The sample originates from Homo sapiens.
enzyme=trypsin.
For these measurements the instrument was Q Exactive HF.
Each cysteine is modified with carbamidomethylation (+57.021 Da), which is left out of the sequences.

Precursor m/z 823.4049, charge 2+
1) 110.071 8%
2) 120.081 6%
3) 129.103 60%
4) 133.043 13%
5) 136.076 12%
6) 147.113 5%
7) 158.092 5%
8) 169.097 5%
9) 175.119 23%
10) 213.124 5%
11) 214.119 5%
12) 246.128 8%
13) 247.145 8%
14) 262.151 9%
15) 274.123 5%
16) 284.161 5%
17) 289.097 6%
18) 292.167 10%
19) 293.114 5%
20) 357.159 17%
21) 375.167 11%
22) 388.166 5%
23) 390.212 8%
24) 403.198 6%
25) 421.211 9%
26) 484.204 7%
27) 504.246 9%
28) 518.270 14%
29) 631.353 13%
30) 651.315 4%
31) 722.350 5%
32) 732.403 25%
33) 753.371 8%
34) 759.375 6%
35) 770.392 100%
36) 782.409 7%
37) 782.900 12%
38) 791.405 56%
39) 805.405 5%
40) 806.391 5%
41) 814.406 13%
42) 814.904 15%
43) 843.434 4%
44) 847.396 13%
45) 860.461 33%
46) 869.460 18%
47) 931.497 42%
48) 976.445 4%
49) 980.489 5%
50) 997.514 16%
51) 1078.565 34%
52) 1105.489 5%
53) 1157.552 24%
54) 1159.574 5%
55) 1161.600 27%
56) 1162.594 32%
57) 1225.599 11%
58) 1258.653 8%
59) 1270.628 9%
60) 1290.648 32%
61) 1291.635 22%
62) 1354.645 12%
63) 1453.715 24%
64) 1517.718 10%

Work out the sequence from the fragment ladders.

With a charge of 2+, the precursor at m/z 823.4049 amounts to 1644.795 Da as a neutral molecule.

In the y series, reading runs from the C-terminus and begins at water plus a proton (19.018):
y1 175.119: +156.101 = R
y2 262.151: +87.032 = S
y3 390.212: +128.061 = Q
y4 518.270: +128.058 = Q
y5 631.353: +113.083 = L/I
y6 732.403: +101.050 = T
y7 860.461: +128.058 = Q
y8 931.497: +71.036 = A
y9 1078.565: +147.068 = F
y10 1225.599: +147.034 = M(+15.99)
y11 1354.645: +129.046 = E
y12 1517.718: +163.073 = Y
Subtracting the last y ion from MH+: 128.08 = K

From the N-terminus, the b series, with one proton (1.007) as its origin:
b2 292.167: +291.160 = maybe K + Y; order not shown
b3 421.211: +129.044 = E

Peptide: KYEM[Oxidation]FAQTLQQSR | calculated mass: 1644.793 Da. Telling L from I takes more than these masses.

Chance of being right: 0.99
Annotation: 120.081 = immonium F | 136.076 = immonium Y | 158.092 = y1-NH3 | 175.119 = y1 | 262.151 = y2 | 292.167 = b2 | 390.212 = y3 | 403.198 = b3-H2O | 421.211 = b3 | 504.246 = b4-CH4SO | 518.270 = y4 | 631.353 = y5 | 651.315 = b5-CH4SO | 722.350 = b6-CH4SO | 732.403 = y6 | 791.405 = p-CH4SO^2+ | 814.406 = p-H2O^2+ | 814.904 = p-H2O^2+ isotope | 843.434 = y7-NH3 | 860.461 = y7 | 931.497 = y8 | 1078.565 = y9 | 1161.600 = y10-CH4SO | 1162.594 = y10-CH4SO isotope | 1225.599 = y10 | 1290.648 = y11-CH4SO | 1354.645 = y11 | 1453.715 = y12-CH4SO | 1517.718 = y12